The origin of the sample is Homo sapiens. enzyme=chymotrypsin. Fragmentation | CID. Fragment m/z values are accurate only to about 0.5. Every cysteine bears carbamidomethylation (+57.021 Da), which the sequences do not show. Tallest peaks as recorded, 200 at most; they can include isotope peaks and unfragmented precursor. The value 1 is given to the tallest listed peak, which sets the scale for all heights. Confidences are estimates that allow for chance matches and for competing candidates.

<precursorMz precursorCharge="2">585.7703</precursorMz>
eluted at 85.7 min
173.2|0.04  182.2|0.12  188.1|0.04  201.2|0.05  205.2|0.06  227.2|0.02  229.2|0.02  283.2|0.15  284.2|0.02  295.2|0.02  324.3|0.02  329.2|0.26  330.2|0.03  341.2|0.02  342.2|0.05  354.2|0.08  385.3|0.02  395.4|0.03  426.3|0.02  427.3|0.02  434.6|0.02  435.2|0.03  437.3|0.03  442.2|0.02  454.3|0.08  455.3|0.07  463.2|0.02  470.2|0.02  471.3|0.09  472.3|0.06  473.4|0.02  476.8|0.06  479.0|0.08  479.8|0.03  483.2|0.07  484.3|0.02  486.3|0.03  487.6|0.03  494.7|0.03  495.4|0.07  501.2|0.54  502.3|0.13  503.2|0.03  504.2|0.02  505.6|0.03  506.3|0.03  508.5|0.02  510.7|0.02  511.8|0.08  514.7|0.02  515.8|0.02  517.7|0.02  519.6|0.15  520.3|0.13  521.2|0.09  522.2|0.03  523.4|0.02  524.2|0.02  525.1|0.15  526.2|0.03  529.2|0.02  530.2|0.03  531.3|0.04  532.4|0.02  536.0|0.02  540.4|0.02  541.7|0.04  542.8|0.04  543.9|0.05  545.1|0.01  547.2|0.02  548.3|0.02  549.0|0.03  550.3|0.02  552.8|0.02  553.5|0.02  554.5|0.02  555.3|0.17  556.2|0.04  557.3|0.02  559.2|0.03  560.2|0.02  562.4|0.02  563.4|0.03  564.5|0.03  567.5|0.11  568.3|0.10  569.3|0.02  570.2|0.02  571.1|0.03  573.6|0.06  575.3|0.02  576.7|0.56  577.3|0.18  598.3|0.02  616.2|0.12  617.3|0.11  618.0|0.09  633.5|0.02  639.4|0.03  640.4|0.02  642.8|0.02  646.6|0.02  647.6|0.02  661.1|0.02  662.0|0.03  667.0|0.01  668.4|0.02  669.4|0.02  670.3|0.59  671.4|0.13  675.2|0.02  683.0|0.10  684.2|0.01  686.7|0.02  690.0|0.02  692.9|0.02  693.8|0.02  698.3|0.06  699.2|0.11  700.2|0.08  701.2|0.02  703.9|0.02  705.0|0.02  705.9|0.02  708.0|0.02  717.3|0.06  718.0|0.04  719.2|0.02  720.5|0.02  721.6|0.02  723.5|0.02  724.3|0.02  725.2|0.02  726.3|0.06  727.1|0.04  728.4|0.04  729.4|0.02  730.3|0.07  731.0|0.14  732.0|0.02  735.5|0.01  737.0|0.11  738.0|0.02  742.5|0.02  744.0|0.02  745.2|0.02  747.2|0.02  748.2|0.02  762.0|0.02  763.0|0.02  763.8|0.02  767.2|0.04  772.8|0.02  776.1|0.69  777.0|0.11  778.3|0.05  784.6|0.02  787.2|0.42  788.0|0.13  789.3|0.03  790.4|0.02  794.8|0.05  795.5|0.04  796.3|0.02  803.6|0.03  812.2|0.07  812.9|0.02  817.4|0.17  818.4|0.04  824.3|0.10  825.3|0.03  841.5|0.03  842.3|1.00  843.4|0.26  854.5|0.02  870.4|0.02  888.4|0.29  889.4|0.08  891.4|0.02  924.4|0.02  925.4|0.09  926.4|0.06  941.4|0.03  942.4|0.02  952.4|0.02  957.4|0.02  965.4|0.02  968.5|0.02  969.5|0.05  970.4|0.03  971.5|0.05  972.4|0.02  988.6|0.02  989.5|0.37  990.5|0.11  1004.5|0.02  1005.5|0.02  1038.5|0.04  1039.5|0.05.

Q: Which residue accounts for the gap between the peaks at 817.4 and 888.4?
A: Taking the difference yields 71.0, in agreement with alanine (A), residue mass 71.0.

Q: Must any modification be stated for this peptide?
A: No, nothing to report.

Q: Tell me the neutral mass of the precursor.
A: 1169.526 Da, i.e. (m/z − 1.00728) × 2.

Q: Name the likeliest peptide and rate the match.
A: SLQPEDFATY [99%]

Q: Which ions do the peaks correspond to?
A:
ion	m/z
y7	842.3
b6	670.3
prec-H2O^2	576.7
y4	501.2
b9	989.5
b8	888.4
y7 M+1	843.4
b3	329.2
b7	817.4
b5	555.3
y2	283.2
b6 M+1	671.4
y4 M+1	502.3
y5	616.2
y1	182.2
b9 M+1	990.5
y7-H2O	824.3
y3	354.2
b8 M+1	889.4
y4-H2O	483.2
b2	201.2
b9-H2O	971.5
a2	173.2
b7 M+1	818.4
b5 M+1	556.2
y7-H2O M+1	825.3
b8-H2O	870.4
b4	426.3
y4-H2O M+1	484.3
y8-H2O	952.4

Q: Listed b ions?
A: b2, b3, b4, b5, b6, b7, b8 and b9.

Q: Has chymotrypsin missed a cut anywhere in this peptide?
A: The sequence shows 2: after L2 and F7.

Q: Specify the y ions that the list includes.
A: y1, y2, y3, y4, y5 and y7.

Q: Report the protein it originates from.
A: Immunoglobulin kappa variable 1D-12 (IGKV1D-12, P01611), residues 99 to 108 (shared; other genes: 10).